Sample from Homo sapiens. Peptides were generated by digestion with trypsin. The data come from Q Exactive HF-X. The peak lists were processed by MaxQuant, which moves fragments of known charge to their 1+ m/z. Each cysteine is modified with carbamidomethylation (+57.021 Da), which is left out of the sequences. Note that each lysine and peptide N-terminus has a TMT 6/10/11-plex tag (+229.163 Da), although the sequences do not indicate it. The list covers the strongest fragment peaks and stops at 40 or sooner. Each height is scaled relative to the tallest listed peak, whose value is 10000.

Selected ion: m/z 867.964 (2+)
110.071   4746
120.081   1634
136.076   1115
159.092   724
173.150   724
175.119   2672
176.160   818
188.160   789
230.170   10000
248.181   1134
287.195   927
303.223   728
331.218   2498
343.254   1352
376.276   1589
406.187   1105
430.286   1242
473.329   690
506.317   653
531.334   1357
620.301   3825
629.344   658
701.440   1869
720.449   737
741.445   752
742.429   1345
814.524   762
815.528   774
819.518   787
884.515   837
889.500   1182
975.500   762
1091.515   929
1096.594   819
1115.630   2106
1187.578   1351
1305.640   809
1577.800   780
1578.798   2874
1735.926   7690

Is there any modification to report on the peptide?
No modifications to list.

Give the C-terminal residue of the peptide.
R, that is, arginine.

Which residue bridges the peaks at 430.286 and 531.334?
The peaks are 101.048 apart, matching threonine (T) with residue mass 101.048.

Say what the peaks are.
m/z 230.170: cleaved tag
m/z 620.301: y6
m/z 175.119: y1
m/z 331.218: b1
m/z 1115.630: b8
m/z 701.440: b5
m/z 531.334: b3
m/z 1187.578: y11-NH3
m/z 430.286: b2
m/z 1091.515: y10
m/z 1305.640: y12
m/z 815.528: b6 M+1
m/z 814.524: b6
m/z 303.223: a1
m/z 159.092: W immonium

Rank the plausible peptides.
TVTLGIWDTAGSER 0.99

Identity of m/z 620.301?
The identity of the m/z 620.301 peak is y6: the last 6 residues (TAGSER), charge 1+.

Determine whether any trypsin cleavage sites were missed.
It has none.

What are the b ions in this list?
b1, b2, b3, b5, b6 and b8.